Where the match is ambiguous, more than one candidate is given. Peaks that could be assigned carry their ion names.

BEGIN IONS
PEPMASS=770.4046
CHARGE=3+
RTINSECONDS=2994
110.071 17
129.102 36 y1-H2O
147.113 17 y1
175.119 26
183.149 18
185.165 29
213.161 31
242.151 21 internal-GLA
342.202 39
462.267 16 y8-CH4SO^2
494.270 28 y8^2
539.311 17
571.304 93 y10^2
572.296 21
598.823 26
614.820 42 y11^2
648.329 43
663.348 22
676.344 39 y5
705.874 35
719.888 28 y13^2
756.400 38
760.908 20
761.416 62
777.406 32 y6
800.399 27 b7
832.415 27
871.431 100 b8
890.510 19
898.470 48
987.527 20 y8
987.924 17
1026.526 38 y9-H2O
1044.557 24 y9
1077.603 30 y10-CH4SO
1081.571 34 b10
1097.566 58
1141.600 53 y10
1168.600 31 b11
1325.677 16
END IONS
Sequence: KDEWGLAAPISPGPLTPM[Oxidation]REK (strong, 90%)
Elemental formula: C103H165N27O31S; Calculated monoisotopic mass: 2308.1886 Da; Share of listed intensity explained: 53%; Backbone bonds with an ion: 9 of 20; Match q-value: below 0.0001; Protein's organism: Mus musculus; Neutral mass: 2308.192 Da; Residues whose order the peaks leave open: K1-A7, P9-I10, P14-L15, P17-E20

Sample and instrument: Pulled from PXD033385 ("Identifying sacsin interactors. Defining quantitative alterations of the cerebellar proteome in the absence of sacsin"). Species in the dataset: Homo sapiens and Mus musculus. Conditions of this sample: strain: C57BL/6; material: cerebellum; genotype: Sacs knockout; extract: whole tissue lysate (8 M urea); method: Orbitrap Exploris 480. Protease for the digest: trypsin. Frag. method: HCD.